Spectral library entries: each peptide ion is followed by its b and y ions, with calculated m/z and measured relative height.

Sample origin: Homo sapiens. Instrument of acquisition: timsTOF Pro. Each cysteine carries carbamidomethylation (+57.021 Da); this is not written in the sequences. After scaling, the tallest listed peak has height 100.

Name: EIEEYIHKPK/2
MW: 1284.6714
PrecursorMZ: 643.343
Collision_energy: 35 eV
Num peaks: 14
243.134 35 b2
244.166 70 y2
372.177 27 b3
372.261 51 y3
501.219 70 b4
509.319 59 y4
622.404 100 y5
664.282 67 b5
785.467 94 y6
914.425 26 b7
914.509 51 y7
1042.520 28 b8
1043.552 83 y8
1139.573 14 b9

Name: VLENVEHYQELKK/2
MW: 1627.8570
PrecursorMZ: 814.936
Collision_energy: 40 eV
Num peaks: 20
213.160 54 b2
275.208 45 y2
342.202 25 b3
388.292 56 y3
456.245 25 b4
517.334 36 y4
555.314 30 b5
645.393 23 y5
684.356 31 b6
808.456 100 y6
821.415 8 b7
945.515 17 y7
984.479 8 b8
1074.558 17 y8
1112.537 8 b9
1173.626 14 y9
1241.580 49 b10
1287.669 17 y10
1354.664 15 b11
1482.759 8 b12

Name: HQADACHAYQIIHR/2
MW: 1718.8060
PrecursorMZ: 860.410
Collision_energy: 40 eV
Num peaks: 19
266.125 35 b2
312.178 40 y2
337.162 38 b3
425.262 100 y3
452.189 35 b4
523.226 65 b5
538.346 49 y4
666.405 9 y5
683.257 35 b6
820.315 18 b7
829.468 44 y6
891.353 46 b8
900.505 10 y7
1037.564 35 y8
1197.595 21 y9
1268.632 68 y10
1454.696 9 y12
1545.702 13 b13
1582.754 64 y13

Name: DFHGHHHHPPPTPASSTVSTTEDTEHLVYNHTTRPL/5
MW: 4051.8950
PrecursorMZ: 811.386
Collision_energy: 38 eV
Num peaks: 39
362.709 44 y6++
385.256 8 y3
400.162 34 b3
486.303 27 y4
503.213 47 b8++
550.796 38 y9++
551.739 41 b9++
587.351 56 y5
594.242 25 b5
600.266 31 b10++
648.792 48 b11++
675.867 60 y11++
699.316 68 b12++
724.410 69 y6
731.301 37 b6
740.389 29 y12++
747.842 60 b13++
783.361 37 b14++
790.913 40 y13++
826.877 44 b15++
838.453 36 y7
848.426 98 y14++
868.360 45 b7
870.393 47 b16++
912.947 22 y15++
920.917 31 b17++
963.471 28 y16++
970.451 46 b18++
1001.516 37 y8
1005.419 100 b8
1013.967 37 b19++
1013.995 8 y17++
1057.511 59 y18++
1100.585 8 y9
1107.045 51 y19++
1157.569 24 y20++
1179.536 19 b22++
1199.524 27 b10
1244.601 10 y22++

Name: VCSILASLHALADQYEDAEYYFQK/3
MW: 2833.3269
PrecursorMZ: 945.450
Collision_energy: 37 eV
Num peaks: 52
260.106 43 b2
275.171 78 y2
347.138 42 b3
422.240 72 y3
439.208 19 y6++
460.222 34 b4
526.781 63 b10++
532.240 28 y8++
573.307 70 b5
583.324 69 b11++
585.303 62 y4
596.761 35 y9++
618.842 50 b12++
644.344 40 b6
676.356 50 b13++
678.293 52 y10++
731.376 42 b7
740.385 76 b14++
742.322 89 y11++
748.366 76 y5
799.836 7 y12++
821.917 58 b15++
835.354 26 y13++
844.460 41 b8
877.409 29 y6
886.438 32 b16++
927.415 29 y15++
943.951 15 b17++
948.446 8 y7
979.470 72 b18++
981.519 29 b9
995.945 7 y16++
1043.991 37 b19++
1052.487 37 y17++
1052.556 15 b10
1063.473 65 y8
1096.003 29 y18++
1125.523 25 b20++
1131.521 45 y19++
1165.640 30 b11
1188.063 58 y20++
1192.516 43 y9
1207.054 38 b21++
1236.677 9 b12
1244.605 41 y21++
1280.589 8 b22++
1288.121 100 y22++
1351.704 17 b13
1355.579 21 y10
1368.136 7 y23++
1483.638 31 y11
1669.702 28 y13

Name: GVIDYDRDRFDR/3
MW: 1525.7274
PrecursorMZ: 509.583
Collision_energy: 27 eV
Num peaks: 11
297.161 58 y4++
354.675 31 y5++
385.208 41 b4
432.725 39 y6++
437.214 55 y3
571.771 46 y8++
629.284 72 y9++
663.298 35 b6
676.815 42 b11++
685.826 100 y10++
934.427 37 b8

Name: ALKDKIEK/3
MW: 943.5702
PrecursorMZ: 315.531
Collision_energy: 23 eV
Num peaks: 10
276.155 44 y2
316.684 32 y5++
380.732 81 y6++
389.239 52 y3
428.250 76 b4
437.274 29 y7++
517.334 58 y4
556.345 34 b5
632.361 100 y5
760.456 39 y6

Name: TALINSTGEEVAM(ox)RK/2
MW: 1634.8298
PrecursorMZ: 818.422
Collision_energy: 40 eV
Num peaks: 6
513.303 38 b5
600.335 100 b6
620.355 38 y5
935.461 88 y8
1036.509 81 y9
1123.541 88 y10

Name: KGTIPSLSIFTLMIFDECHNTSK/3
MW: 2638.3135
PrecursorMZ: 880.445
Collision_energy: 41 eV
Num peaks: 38
234.145 28 y2
373.666 67 y6++
400.255 55 b4
438.187 47 y7++
449.235 19 y4
495.701 19 y8++
497.308 41 b5
522.808 21 b10++
569.235 32 y9++
573.332 39 b11++
584.340 21 b6
586.294 9 y5
625.777 48 y10++
629.874 50 b12++
691.297 80 y11++
695.394 33 b13++
697.424 50 b7
746.325 48 y6
747.839 22 y12++
751.936 17 b14++
784.456 32 b8
798.363 34 y13++
871.897 72 y14++
875.368 21 y7
897.540 79 b9
971.956 38 y16++
990.395 21 y8
1044.609 10 b10
1096.050 9 b19++
1120.540 100 y19++
1137.463 35 y9
1145.656 31 b11
1203.595 17 b21++
1250.547 8 y10
1256.117 21 y22++
1258.741 8 b12
1381.588 17 y11
1494.672 21 y12

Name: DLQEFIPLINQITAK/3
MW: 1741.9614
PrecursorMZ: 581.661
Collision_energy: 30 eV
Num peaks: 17
218.150 79 y2
319.198 57 y3
357.177 59 b3
432.282 56 y4
486.219 82 b4
499.306 88 y9++
555.848 35 y10++
560.340 18 y5
633.288 47 b5
674.383 100 y6
746.372 76 b6
787.467 60 y7
843.425 65 b7
956.509 49 b8
997.604 15 y9
1110.688 15 y10
1257.757 15 y11

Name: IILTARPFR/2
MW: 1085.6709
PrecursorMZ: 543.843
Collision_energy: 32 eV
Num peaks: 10
227.175 76 b2
322.187 50 y2
419.240 100 y3
575.341 57 y4
646.378 50 y5
668.445 20 b6
747.426 83 y6
860.510 85 y7
912.567 65 b8
973.594 11 y8